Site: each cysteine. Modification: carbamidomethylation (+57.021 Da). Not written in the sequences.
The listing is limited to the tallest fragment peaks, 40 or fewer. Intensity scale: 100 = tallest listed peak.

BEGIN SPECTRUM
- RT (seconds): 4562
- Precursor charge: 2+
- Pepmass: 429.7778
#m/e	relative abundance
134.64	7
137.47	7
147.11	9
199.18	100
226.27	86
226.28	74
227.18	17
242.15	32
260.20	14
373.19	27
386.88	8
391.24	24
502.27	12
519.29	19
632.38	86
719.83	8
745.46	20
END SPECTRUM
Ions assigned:
147.11,y1
199.18,a2
227.18,b2
242.15,IQ internal
260.20,y2
373.19,IQM internal
391.24,y3
502.27,y4-NH3
519.29,y4
632.38,y5
745.46,y6
First choice: LLIQMLK
Estimated probability: 50%
Alternatives: IILQMIK (50%)
Mass alone cannot separate the I and L versions.
Measured neutral mass: 857.541 Da

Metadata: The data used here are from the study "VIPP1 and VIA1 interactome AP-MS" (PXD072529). The study's record names Synechocystis sp. PCC 6803 and Chlamydomonas reinhardtii. Conditions of this sample: extract: co-immunoprecipitation eluate, in-gel trypsin digest. Proteolytic enzyme: trypsin. Fragmentation method: HCD.